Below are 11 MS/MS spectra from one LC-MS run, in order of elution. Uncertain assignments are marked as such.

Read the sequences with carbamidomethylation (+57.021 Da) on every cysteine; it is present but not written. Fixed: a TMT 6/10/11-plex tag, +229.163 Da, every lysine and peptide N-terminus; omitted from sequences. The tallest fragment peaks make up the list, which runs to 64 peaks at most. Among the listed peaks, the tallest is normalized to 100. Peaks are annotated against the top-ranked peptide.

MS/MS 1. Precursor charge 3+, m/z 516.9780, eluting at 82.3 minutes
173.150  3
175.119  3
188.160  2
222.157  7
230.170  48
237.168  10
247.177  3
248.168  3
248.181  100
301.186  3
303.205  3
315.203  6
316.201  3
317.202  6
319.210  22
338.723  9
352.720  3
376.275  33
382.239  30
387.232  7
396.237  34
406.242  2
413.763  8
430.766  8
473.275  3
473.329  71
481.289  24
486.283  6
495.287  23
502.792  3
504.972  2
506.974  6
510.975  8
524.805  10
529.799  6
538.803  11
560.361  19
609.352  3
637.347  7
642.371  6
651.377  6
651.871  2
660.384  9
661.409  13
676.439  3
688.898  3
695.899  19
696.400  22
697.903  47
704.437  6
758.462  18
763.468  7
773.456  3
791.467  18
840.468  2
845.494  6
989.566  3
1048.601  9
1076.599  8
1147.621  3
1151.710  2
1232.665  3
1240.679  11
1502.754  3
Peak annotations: tag ion (230.170); y2²⁺ (237.168); y1 (376.275); b4-H2O²⁺ (387.232); b4²⁺ (396.237); y2 (473.329); b6²⁺ (481.289); prec-H2O³⁺ (510.975); b7-H2O²⁺ (529.799); b7²⁺ (538.803); y5 (758.462); a4 (763.468); b4-H2O (773.456); b4 (791.467); a7 (1048.601); b7 (1076.599)
Leading candidate: YLERLGDPK
Est. probability: 0.80
Other possibilities: none

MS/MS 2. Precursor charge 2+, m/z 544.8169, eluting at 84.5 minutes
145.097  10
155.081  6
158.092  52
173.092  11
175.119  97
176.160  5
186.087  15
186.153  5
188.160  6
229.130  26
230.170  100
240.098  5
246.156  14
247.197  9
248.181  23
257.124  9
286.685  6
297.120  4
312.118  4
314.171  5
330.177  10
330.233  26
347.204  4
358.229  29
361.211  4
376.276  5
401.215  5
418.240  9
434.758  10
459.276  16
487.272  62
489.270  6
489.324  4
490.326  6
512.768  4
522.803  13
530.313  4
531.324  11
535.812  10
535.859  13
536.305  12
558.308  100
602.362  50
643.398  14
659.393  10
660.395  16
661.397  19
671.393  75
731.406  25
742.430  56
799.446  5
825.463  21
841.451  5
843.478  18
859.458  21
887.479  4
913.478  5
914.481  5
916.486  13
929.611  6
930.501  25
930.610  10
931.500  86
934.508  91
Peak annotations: int. AT-CO (145.097); int. AT-H2O (155.081); y1-NH3 (158.092); int. AT (173.092); y1 (175.119); y2-NH3 (229.130); tag ion (230.170); y2 (246.156); int. EAI (314.171); y3-NH3 (330.177); a1 (330.233); y3 (347.204); b1 (358.229); y4-NH3 (401.215); y4 (418.240); a2 (459.276); b2 (487.272); a3 (530.313); y5 (531.324); prec-H2O²⁺ (535.812); prec-NH3²⁺ (536.305); b3 (558.308); y6 (602.362); a4 (643.398); b4 (671.393); y7 (731.406); b5 (742.430); b6-H2O (825.463); b6 (843.478)
Leading candidate: QEAIATAR
Est. probability: 0.99
Other possibilities: none
PTMs: only the fixed ones; Calculated mass: 1087.6189 Da; Error: +0.4 ppm

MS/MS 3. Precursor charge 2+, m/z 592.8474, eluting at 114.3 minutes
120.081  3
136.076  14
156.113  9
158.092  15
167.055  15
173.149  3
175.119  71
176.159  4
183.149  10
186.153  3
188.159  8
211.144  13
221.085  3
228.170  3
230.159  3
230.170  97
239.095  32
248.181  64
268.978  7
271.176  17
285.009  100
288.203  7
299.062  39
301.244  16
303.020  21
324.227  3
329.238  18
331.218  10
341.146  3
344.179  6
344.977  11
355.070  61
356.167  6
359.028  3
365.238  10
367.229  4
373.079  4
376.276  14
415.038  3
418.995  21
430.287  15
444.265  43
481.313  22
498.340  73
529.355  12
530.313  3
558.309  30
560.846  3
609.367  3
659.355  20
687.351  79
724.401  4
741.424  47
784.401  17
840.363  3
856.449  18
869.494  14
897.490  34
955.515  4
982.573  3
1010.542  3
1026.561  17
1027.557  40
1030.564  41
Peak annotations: y1-NH3 (158.092); y1 (175.119); tag ion (230.170); y2-NH3 (271.176); y2 (288.203); a1 (301.244); int. PII (324.227); b1 (329.238); int. NEP (341.146); b2 (444.265); y4-NH3 (481.313); y4 (498.340); a3 (530.313); b3 (558.309); y5-H2O (609.367); a4 (659.355); b4 (687.351); y6-NH3 (724.401); y6 (741.424); b5 (784.401); y7 (856.449); a6 (869.494); b6 (897.490)
Leading candidate: VDNEPIIR
Est. probability: 0.99
Other possibilities: none
PTMs: only the fixed ones; Calculated mass: 1183.6764 Da; Error: +3.3 ppm

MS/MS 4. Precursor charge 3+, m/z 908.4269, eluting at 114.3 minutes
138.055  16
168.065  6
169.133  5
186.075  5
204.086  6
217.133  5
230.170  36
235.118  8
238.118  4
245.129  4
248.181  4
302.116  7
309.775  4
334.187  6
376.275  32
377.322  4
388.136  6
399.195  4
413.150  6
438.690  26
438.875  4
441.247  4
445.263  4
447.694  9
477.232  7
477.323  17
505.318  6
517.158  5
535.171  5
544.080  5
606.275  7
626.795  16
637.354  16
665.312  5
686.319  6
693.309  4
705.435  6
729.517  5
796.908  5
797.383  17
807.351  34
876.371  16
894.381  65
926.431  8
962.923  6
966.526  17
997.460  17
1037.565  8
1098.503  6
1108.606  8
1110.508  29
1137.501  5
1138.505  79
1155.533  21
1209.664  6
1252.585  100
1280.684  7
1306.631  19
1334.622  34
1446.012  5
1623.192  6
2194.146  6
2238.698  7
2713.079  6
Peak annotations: int. PF-CO (217.133); tag ion (230.170); int. HP (235.118); int. PF (245.129); int. PVH (334.187); y1 (376.275); y4²⁺ (399.195); int. PFPV (441.247); b2 (477.232); y2 (477.323); b3 (606.275); y9²⁺ (626.795); y3 (637.354); a4 (665.312); y10-H2O²⁺ (686.319); b4 (693.309); y4 (797.383); b5 (807.351); b6-H2O (876.371); b6 (894.381); y5 (926.431); y6 (997.460); y7 (1098.503); a8 (1110.508); b8 (1138.505); y8 (1155.533); y9 (1252.585); a10 (1306.631); b10 (1334.622)
Leading candidate: SCESNSPFPVHPGTAECCTK
Est. probability: 0.99
Other possibilities: none
PTMs: only the fixed ones; Calculated mass: 2722.2555 Da; Error: +1.2 ppm

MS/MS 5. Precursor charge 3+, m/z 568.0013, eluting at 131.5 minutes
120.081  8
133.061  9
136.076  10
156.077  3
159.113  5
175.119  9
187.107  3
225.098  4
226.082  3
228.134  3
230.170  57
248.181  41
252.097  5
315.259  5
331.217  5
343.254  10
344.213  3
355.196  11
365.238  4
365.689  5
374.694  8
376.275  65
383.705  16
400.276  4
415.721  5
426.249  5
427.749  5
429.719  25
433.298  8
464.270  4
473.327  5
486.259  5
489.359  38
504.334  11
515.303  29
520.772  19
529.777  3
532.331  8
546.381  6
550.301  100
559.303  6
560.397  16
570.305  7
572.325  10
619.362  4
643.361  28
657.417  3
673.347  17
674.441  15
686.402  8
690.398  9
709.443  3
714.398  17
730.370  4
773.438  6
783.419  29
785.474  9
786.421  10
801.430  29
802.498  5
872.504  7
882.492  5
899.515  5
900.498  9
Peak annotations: tag ion (230.170); a1 (315.259); b1 (343.254); y1 (376.275); b2 (400.276); y2 (489.359); b3 (515.303); y3 (560.397); b4 (643.361); y4-NH3 (657.417); y4 (674.441); a5 (686.402); b5 (714.398); a6 (773.438); b6-H2O (783.419); y5-NH3 (785.474); b6 (801.430); y5 (802.498); a7 (872.504); b7-H2O (882.492); b7 (900.498)
Leading candidate: IGDQASVQNALK
Est. probability: 0.99
Other possibilities: none
PTMs: only the fixed ones; Calculated mass: 1700.9827 Da; Error: -0.4 ppm

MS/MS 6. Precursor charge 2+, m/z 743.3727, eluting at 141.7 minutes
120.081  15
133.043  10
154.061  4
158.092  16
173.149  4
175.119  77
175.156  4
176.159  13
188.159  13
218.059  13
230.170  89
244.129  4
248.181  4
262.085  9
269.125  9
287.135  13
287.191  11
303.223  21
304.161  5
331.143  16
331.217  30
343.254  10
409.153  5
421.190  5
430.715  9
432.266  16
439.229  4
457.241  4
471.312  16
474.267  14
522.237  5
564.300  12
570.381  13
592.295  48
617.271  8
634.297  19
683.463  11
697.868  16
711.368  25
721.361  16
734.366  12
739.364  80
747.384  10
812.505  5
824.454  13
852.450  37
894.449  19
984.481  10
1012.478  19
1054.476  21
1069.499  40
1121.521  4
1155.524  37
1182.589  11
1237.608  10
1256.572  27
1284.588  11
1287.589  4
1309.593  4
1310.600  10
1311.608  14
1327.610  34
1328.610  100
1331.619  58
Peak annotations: imm F (120.081); imm C(cam) (133.043); y1-NH3 (158.092); y1 (175.119); int. CG (218.059); tag ion (230.170); int. TC (262.085); y2-NH3 (287.135); a1 (303.223); y2 (304.161); int. ICG (331.143); b1 (331.217); int. TCF (409.153); int. CFI (421.190); b2 (432.266); y4-NH3 (457.241); y4 (474.267); int. TCFI (522.237); a3 (564.300); b3 (592.295); y5-NH3 (617.271); y5 (634.297); a4 (711.368); prec-H2O²⁺ (734.366); b4 (739.364); y6 (747.384); a5 (824.454); b5 (852.450); y7 (894.449); a6 (984.481); b6 (1012.478); y8 (1054.476); b7 (1069.499); y9 (1155.524); b8 (1182.589)
Leading candidate: TTCFICGLER
Est. probability: 0.99
Other possibilities: none
PTMs: only the fixed ones; Calculated mass: 1484.7319 Da; Error: -0.7 ppm

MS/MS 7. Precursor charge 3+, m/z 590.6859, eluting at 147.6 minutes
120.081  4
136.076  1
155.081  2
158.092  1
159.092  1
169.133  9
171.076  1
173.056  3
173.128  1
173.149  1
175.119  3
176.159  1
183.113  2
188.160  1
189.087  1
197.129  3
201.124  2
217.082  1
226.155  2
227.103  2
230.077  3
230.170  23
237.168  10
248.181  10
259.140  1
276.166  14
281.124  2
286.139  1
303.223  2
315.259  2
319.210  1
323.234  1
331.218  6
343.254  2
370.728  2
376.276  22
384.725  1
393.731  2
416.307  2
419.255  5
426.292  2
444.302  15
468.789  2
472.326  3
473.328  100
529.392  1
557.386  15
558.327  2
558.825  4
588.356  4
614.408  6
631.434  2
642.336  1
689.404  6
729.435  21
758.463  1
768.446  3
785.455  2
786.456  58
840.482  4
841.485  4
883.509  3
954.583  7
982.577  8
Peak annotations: int. GP (155.081); int. PV-CO (169.133); int. GD (173.056); int. VT-CO (173.128); int. VT-H2O (183.113); int. TD-CO (189.087); int. PV (197.129); int. VT (201.124); int. TD (217.082); int. GDG (230.077); tag ion (230.170); y2²⁺ (237.168); int. LGD (286.139); a1 (303.223); b1 (331.218); y1 (376.276); a2 (416.307); b2-H2O (426.292); b2 (444.302); y2 (473.328); a3 (529.392); b3 (557.386); y3 (588.356); b4 (614.408); y4 (689.404); b5 (729.435); a6 (758.463); b6-H2O (768.446); b6 (786.456); b7 (883.509); a8 (954.583); b8 (982.577)
Leading candidate: TLLGDGPVVTDPK
Est. probability: 0.99
Other possibilities: none
PTMs: only the fixed ones; Calculated mass: 1769.0340 Da; Error: +1.0 ppm

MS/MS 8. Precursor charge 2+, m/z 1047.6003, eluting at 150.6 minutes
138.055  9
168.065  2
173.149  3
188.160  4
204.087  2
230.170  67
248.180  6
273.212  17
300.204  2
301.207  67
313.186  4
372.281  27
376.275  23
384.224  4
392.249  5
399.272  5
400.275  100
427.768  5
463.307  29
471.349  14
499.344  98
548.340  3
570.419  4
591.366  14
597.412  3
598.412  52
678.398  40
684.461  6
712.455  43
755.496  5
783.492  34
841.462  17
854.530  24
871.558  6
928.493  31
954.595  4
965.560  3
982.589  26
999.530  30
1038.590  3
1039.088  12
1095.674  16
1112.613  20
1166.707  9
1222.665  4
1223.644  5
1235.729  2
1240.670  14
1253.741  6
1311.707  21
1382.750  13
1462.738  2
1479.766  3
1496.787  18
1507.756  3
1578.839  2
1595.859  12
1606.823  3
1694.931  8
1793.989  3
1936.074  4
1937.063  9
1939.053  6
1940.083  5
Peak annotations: tag ion (230.170); a1 (273.212); b1 (301.207); int. VVN (313.186); a2 (372.281); y1 (376.275); int. VVNA (384.224); b2 (400.275); y2 (463.307); a3 (471.349); b3 (499.344); a4 (570.419); y3 (591.366); b4 (598.412); y4 (678.398); a5 (684.461); b5 (712.455); a6 (755.496); b6 (783.492); y5 (841.462); b7 (854.530); y6 (928.493); a8 (954.595); b8-NH3 (965.560); b8 (982.589); y7 (999.530); prec-H2O²⁺ (1038.590); prec-NH3²⁺ (1039.088); b9 (1095.674); y8 (1112.613); b10 (1166.707); y9-H2O (1222.665); y9-NH3 (1223.644); b11-H2O (1235.729); y9 (1240.670); b11 (1253.741); y10 (1311.707); y11 (1382.750); y12-NH3 (1479.766); y12 (1496.787); y13-NH3 (1578.839); y13 (1595.859); y14 (1694.931); y15 (1793.989)
Leading candidate: AVVVNAAQLASYSQSK
Est. probability: 0.99
Other possibilities: none
PTMs: only the fixed ones; Calculated mass: 2093.1886 Da; Error: -1.2 ppm

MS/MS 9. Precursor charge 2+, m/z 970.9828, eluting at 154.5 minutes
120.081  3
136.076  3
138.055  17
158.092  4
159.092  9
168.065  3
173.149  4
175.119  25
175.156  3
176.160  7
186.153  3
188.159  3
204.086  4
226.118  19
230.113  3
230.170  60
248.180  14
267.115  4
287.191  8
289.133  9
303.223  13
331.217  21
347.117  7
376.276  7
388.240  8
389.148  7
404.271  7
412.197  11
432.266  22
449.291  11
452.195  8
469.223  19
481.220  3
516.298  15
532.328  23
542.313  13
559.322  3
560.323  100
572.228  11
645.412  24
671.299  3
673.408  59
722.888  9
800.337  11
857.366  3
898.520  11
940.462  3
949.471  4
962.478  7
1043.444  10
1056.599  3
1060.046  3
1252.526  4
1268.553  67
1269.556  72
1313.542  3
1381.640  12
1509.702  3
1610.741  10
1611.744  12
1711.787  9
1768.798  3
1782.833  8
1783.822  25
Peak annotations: imm Y (136.076); y1-NH3 (158.092); imm W (159.092); y1 (175.119); int. PQ (226.118); int. TQ (230.113); tag ion (230.170); y2-NH3 (289.133); a1 (303.223); b1 (331.217); int. WC (347.117); int. CVE (389.148); a2 (404.271); int. PQW (412.197); b2 (432.266); y3-NH3 (452.195); y3 (469.223); a3 (532.328); b3-H2O (542.313); b3 (560.323); int. PQWC (572.228); a4 (645.412); int. PQWCV (671.299); b4 (673.408); int. PQWCVE (800.337); y6 (857.366); b6 (898.520); y7 (1043.444); y9 (1268.553); y9+i (1269.556); y10 (1381.640); y11 (1509.702); y12 (1610.741); y12+i (1611.744)
Leading candidate: TTQIPQWCVEYMR
Est. probability: 0.99
Other possibilities: none
PTMs: only the fixed ones; Calculated mass: 1939.9487 Da; Error: +1.2 ppm

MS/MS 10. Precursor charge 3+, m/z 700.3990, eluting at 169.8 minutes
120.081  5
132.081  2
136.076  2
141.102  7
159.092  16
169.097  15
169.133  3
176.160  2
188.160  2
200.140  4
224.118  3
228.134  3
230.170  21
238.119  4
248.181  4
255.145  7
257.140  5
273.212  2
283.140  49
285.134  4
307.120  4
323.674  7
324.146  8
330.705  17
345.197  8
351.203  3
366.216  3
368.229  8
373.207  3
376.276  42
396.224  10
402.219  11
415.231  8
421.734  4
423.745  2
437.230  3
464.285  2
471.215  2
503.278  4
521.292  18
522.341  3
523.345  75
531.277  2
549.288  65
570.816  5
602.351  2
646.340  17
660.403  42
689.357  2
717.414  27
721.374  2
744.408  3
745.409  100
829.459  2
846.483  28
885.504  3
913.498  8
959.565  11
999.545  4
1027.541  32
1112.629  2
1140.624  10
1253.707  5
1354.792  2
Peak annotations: imm F (120.081); int. PA-CO (141.102); imm W (159.092); int. PA (169.097); int. NI-CO (200.140); int. NI (228.134); tag ion (230.170); int. HF-CO (257.140); int. PAN (283.140); int. HF (285.134); int. WH (324.146); y3²⁺ (330.705); b1 (345.197); y1 (376.276); int. PANI (396.224); b2 (402.219); y4-NH3²⁺ (415.231); y4²⁺ (423.745); int. IWH (437.230); int. WHF (471.215); a3 (521.292); y2 (523.345); b3-H2O (531.277); b3 (549.288); b4 (646.340); y3 (660.403); a5 (717.414); b5 (745.409); y4-NH3 (829.459); y4 (846.483); a7 (885.504); b7 (913.498); y5 (959.565); a8 (999.545); b8 (1027.541); a9 (1112.629); b9 (1140.624); b10 (1253.707); y9 (1354.792)
Leading candidate: DGFPVPANIIWHFK
Est. probability: 0.99
Other possibilities: none
PTMs: only the fixed ones; Calculated mass: 2098.1770 Da; Error: -0.9 ppm

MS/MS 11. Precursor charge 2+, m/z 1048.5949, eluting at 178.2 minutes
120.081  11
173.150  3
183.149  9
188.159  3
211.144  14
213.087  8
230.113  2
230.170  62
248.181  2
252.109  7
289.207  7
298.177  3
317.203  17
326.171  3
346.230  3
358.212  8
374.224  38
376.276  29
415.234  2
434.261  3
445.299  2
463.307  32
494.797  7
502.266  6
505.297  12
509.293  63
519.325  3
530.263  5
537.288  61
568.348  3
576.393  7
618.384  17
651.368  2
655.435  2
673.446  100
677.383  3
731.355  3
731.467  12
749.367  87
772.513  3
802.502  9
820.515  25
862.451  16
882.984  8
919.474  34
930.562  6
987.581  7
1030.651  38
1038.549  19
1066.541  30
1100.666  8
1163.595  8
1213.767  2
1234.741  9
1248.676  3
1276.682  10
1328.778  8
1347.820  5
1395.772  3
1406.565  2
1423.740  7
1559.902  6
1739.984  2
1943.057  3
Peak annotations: imm F (120.081); int. PL-CO (183.149); int. PL (211.144); int. PD (213.087); tag ion (230.170); a1 (289.207); int. PLS (298.177); b1 (317.203); int. PDI (326.171); a2 (346.230); int. FPL (358.212); b2 (374.224); y1 (376.276); int. IGFP (415.234); y2-H2O (445.299); y2 (463.307); a3 (509.293); int. PDIGF (530.263); b3 (537.288); int. PLFPL (568.348); y3 (576.393); y4-H2O (655.435); y4 (673.446); b5-H2O (731.355); b5 (749.367); y5-H2O (802.502); y5 (820.515); b6 (862.451); b7 (919.474); y7 (1030.651); a8 (1038.549); b8 (1066.541); b9 (1163.595); y9 (1234.741); b10 (1276.682); y10 (1347.820); b11 (1423.740); y12 (1559.902)
Leading candidate: SGYPDIGFPLFPLSK
Est. probability: 0.99
Other possibilities: none
PTMs: only the fixed ones; Calculated mass: 2095.1760 Da; Error: -0.3 ppm

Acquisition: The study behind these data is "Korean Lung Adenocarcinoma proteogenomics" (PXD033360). Sample species: Homo sapiens. Proteogenomic study of lung adenocarcinoma in never-smokers lacking EGFR and ALK alterations, integrating genome, transcriptome and TMT-based proteome and phosphoproteome of tumors and adjacent normal tissue. Tumors were classified into proliferation, immune, angiogenesis and metabolism subgroups with distinct outcomes. Each run is one high-pH fraction of a TMT 10-plex set mixing several patients' samples. Sample conditions: material: lung tissue; clinical group: never-smoker lung adenocarcinoma without EGFR or ALK alteration; extract: tryptic peptides, high-pH reversed-phase fraction, global proteome; fraction: 23. Enzyme used for proteolysis: trypsin. Which instrument and fragmentation? Q Exactive and HCD.